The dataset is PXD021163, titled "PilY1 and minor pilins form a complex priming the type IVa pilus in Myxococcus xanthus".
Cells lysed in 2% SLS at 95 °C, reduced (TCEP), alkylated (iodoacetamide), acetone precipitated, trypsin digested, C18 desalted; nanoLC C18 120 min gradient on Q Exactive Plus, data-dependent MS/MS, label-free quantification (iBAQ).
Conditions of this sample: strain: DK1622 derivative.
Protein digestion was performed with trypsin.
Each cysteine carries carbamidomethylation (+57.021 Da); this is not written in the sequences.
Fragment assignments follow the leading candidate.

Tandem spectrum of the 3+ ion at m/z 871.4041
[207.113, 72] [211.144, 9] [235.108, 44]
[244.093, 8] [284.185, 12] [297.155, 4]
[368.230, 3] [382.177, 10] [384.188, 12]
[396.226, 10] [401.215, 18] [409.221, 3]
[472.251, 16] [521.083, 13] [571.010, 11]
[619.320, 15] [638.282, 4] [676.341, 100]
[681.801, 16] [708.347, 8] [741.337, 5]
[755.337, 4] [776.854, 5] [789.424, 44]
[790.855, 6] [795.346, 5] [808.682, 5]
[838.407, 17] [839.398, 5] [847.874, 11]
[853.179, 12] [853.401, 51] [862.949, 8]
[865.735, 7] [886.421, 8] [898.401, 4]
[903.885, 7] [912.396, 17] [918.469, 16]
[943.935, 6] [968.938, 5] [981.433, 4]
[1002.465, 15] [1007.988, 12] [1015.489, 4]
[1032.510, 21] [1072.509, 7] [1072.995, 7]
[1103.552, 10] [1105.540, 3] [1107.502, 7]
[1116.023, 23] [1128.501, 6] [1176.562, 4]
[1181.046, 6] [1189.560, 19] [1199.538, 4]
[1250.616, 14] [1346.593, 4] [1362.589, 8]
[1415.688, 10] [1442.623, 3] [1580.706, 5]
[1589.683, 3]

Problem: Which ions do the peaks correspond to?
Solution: a2 = 207.113; b2 = 235.108; NE internal = 244.093; b3 = 382.177; y3-NH3 = 384.188; y3 = 401.215; y4 = 472.251; y5 = 619.320; y6 = 676.341; b11^2+ = 681.801; b12^2+ = 755.337; y7 = 789.424; b13^2+ = 790.855; b14^2+ = 847.874; parent-NH3^3+ = 865.735; y15^2+ = 886.421; b15-NH3^2+ = 903.885; b15^2+ = 912.396; y8 = 918.469; y16^2+ = 943.935; b16^2+ = 968.938; y17^2+ = 1007.988; y9-NH3 = 1015.489; y9 = 1032.510; y18^2+ = 1072.509; y10 = 1103.552; y19-NH3^2+ = 1107.502; y19^2+ = 1116.023; y20-NH3^2+ = 1181.046; y20^2+ = 1189.560; y11 = 1250.616; b11 = 1362.589; b13 = 1580.706

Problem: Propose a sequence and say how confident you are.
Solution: SFFSEKDRYSDFANEIGFAPER (prob. 99%)

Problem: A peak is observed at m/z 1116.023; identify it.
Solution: m/z 1116.023 corresponds to y19^2+, i.e. the last 19 residues (SEKDRYSDFANEIGFAPER), charge 2+.

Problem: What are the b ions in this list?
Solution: b2, b3, b11, b12, b13, b14, b15 and b16.

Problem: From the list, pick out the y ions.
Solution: y3, y4, y5, y6, y7, y8, y9, y10, y11, y15, y16, y17, y18, y19 and y20.